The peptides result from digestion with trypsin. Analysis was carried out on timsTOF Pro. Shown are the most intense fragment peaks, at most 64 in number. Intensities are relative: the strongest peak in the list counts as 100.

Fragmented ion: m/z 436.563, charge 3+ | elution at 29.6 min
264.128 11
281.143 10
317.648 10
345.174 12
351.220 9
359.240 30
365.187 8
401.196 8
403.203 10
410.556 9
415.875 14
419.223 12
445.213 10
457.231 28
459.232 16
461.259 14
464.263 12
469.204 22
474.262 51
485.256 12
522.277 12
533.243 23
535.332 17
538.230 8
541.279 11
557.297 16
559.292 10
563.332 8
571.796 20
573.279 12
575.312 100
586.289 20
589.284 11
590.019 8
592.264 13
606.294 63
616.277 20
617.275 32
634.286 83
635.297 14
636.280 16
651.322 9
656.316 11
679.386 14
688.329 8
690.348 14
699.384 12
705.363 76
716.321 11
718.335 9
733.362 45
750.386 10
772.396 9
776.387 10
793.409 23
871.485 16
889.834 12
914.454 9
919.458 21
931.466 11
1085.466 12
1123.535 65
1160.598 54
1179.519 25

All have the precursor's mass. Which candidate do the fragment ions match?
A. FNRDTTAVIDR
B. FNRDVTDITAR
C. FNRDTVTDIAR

Select C (FNRDTVTDIAR). Matched b and y ions by option: 4 for A, 4 for B and 8 for C.

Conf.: very high
Assigned peaks: 317.65 b5(2+) | 359.24 y3 | 401.20 b3-NH3 | 457.23 y4-NH3 | 474.26 y4 | 533.24 b4 | 557.30 y5-H2O | 571.80 y10-H2O(2+) | 575.31 y5 | 606.29 a5 | 616.28 b5-H2O | 617.28 b5-NH3 | 634.29 b5 | 705.36 a6 | 716.32 b6-NH3 | 733.36 b6 | 1160.60 y10